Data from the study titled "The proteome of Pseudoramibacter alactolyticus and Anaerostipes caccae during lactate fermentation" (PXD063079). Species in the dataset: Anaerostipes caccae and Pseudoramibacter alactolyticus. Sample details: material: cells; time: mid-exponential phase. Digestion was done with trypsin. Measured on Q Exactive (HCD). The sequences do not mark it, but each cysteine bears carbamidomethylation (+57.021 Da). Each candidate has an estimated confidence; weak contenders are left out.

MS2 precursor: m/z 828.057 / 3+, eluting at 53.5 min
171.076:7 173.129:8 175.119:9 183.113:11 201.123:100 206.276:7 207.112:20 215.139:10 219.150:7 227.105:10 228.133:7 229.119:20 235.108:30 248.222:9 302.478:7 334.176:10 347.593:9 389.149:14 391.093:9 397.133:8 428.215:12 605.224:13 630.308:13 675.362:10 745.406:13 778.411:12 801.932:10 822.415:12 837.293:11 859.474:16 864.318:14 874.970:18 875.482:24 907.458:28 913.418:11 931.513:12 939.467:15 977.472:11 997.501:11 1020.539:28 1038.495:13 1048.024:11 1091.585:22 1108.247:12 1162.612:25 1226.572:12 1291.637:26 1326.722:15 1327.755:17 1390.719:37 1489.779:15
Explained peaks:
201.12	a2
1390.72	y12
907.46	y7
1020.54	y8
1291.64	y11
1162.61	y10
1091.59	y9
229.12	b2
1489.78	y13
939.47	y16++
1326.72	y12-CH4SO
389.15	b3
1038.50	y18-H2O++
745.41	y13++
605.22	b5
778.41	y6
428.22	internal AIEN
801.93	y14++
391.09	internal DCD
Best hit: DICTDCDLVVEAAIENM(+15.99)EIKK
Confidence: 99%
Modifications: oxidation on M17
Formula: C102H172N26O39S3
Calculated monoisotopic mass: 2481.1437 Da
Explained intensity: 53%
Backbone bonds with an ion: 12 of 20
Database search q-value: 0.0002
Organism: Anaerostipes caccae
Measured neutral mass: 2481.149 Da